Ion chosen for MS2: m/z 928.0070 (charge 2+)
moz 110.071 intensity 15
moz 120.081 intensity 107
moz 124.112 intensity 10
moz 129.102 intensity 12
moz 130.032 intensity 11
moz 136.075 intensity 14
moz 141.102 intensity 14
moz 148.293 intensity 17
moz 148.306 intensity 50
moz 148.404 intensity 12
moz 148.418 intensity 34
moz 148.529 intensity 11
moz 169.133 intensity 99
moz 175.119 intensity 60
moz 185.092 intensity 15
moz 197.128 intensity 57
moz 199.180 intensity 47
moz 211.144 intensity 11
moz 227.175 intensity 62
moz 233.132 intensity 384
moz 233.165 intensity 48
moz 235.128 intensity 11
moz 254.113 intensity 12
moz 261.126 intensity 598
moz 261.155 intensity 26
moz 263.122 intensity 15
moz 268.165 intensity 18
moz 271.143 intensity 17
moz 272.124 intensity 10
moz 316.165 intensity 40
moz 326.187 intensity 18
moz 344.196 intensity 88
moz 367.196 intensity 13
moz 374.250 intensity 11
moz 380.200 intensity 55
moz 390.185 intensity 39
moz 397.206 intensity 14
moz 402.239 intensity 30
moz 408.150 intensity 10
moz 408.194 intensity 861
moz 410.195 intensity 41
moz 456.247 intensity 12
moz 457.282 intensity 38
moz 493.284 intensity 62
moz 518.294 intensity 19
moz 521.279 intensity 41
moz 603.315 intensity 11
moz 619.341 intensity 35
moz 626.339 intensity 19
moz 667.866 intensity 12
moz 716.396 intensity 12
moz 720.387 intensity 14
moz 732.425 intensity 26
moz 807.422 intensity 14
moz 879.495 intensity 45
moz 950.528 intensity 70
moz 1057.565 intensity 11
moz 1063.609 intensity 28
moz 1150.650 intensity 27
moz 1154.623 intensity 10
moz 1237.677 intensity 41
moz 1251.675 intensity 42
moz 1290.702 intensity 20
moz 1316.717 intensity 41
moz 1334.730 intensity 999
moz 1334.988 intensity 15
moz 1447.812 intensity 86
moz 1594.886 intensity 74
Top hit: M[Oxidation]IFIPSSIAFLTTLER
Confidence in the match: 99%
Modifications: oxidation on M1
Molecular formula: C86H139N19O24S
Theoretical neutral mass: 1853.9961 Da
Protein: Estradiol 17-beta-dehydrogenase 11 (HSD17B11, Q8NBQ5)
Protein positions: 256-271
Taxon: Homo sapiens
Neutral mass: 1853.999 Da
Order not fixed by the main ion series: M1-I2, T13-E15
What each peak is: 175.119 is y1; 518.294 is y4; 619.341 is y5; 732.425 is y6; 879.495 is y7; 950.528 is y8; 1063.609 is y9; 1150.650 is y10; 1237.677 is y11; 1334.730 is y12; 667.866 is y12 2+; 1447.812 is y13; 1594.886 is y14; 261.126 is b2; 408.194 is b3; 521.279 is b4; 1316.717 is y12-H2O; 197.128 is b2-CH4SO; 344.196 is b3-CH4SO; 390.185 is b3-H2O; 457.282 is b4-CH4SO; 233.132 is a2; 380.200 is a3; 493.284 is a4; 185.092 is PS internal; 211.144 is IP internal; 254.113 is PSS-H2O internal; 272.124 is PSS internal; 456.247 is PSSIA internal; 603.315 is PSSIAF internal; 120.081 is imm F
Likely interfering peptide: LLLPVAEYFSGVQLPPHLSPFVTEK, 3+, precursor 927.85. Ions: 227.175 is b2; 720.387 is y6; 807.422 is y7; 1057.565 is y9; 1154.623 is y10; 1251.675 is y11

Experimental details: Sample origin: Homo sapiens. The sample: strain: VCaP; material: prostate cancer cell line. Proteins were cut into peptides with trypsin. How were the spectra acquired? On Q Exactive Plus, using HCD.